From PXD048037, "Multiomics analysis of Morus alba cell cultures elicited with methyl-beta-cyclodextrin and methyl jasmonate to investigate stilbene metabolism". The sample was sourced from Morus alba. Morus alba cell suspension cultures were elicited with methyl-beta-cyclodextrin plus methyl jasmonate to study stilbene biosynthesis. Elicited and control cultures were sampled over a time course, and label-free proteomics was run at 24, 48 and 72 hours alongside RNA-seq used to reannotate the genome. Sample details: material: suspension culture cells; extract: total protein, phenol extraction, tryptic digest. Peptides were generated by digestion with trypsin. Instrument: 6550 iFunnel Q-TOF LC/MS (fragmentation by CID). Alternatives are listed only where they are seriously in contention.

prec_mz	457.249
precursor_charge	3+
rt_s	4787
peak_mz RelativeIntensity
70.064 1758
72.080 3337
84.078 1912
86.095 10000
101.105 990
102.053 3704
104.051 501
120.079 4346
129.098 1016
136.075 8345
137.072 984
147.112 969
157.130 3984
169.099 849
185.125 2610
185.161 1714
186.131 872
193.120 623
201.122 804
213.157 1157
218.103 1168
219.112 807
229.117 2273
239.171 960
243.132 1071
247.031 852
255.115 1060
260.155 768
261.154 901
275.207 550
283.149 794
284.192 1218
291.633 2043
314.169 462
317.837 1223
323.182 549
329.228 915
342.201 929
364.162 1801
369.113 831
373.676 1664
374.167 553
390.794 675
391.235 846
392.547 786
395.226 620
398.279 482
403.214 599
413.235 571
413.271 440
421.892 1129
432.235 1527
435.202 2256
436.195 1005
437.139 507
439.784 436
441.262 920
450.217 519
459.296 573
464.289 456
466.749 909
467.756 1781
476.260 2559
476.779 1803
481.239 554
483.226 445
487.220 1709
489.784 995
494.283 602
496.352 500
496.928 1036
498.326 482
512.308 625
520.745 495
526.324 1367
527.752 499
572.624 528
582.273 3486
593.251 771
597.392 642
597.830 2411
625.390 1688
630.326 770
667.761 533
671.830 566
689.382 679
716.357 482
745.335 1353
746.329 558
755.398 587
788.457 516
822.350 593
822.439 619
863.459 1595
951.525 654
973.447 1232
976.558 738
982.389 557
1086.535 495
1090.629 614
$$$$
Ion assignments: 147.11 [y1], 261.15 [y2], 364.16 [y3], 435.20 [y4], 218.10 [y4 2+], 582.27 [y5], 291.63 [y5 2+], 745.34 [y6], 973.45 [y8], 487.22 [y8 2+], 1086.54 [y9], 185.13 [b2], 284.19 [b3], 526.32 [b5], 625.39 [b6], 788.46 [b7], 157.13 [a2], 498.33 [a5], 597.39 [a6], 201.12 [int EV-CO], 213.16 [int LV], 219.11 [int FA], 229.12 [int EV], 243.13 [int LE], 342.20 [int VLE], 481.24 [int VYFA], 72.08 [Imm-V], 86.10 [Imm-L/I], 102.05 [Imm-E], 120.08 [Imm-F], 136.08 [Imm-Y]
Hits:
* ALVLEVYFACNK, high
PTMs: none | Precursor neutral mass: 1368.725 Da | Order taken from the database: A1-L2